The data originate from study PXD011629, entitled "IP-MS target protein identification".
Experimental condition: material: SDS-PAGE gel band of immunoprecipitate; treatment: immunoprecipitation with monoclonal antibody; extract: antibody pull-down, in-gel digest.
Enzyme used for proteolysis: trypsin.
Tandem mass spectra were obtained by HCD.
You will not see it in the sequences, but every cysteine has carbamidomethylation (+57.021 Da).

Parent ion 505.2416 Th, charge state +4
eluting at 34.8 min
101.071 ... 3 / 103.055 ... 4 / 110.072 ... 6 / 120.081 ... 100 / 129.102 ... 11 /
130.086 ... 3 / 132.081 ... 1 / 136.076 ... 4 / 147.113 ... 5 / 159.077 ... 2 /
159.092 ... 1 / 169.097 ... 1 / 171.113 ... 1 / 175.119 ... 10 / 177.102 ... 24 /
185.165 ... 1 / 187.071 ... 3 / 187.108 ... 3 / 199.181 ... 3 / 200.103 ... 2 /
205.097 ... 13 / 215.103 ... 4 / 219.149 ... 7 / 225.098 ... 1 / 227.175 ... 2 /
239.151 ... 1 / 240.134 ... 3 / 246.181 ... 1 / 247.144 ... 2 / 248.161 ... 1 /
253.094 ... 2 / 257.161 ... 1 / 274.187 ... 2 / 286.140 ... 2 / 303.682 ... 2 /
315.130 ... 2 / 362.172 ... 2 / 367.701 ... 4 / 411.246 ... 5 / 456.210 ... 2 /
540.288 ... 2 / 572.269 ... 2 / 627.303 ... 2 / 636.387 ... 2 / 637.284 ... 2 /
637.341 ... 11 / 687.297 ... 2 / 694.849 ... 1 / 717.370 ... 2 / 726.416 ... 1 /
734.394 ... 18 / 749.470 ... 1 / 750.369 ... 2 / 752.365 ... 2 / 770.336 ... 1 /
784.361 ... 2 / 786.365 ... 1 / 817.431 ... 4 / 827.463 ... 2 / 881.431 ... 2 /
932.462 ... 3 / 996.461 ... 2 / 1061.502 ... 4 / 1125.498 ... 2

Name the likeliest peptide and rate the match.
FGFVDAQKEDM[Oxidation]PPEHVR 0.99

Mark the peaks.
[(101.07, "immonium Q"), (110.07, "immonium H"), (120.08, "immonium F"), (159.08, "int DA-CO"), (175.12, "y1"), (177.10, "a2"), (187.07, "int DA"), (187.11, "int VD-CO"), (200.10, "int AQ"), (205.10, "b2"), (215.10, "int VD"), (219.15, "int FV-CO"), (247.14, "int FV"), (257.16, "y2-NH3"), (274.19, "y2"), (286.14, "int VDA"), (315.13, "int DAQ"), (362.17, "int FVD"), (367.70, "y6++"), (411.25, "y3"), (540.29, "y4"), (627.30, "y10++"), (637.34, "y5"), (717.37, "y6-NH3"), (734.39, "y6"), (752.37, "y13-CH4SO++"), (784.36, "y13++"), (817.43, "y7-CH4SO"), (881.43, "y7"), (932.46, "y8-CH4SO"), (996.46, "y8"), (1061.50, "y9-CH4SO"), (1125.50, "y9")]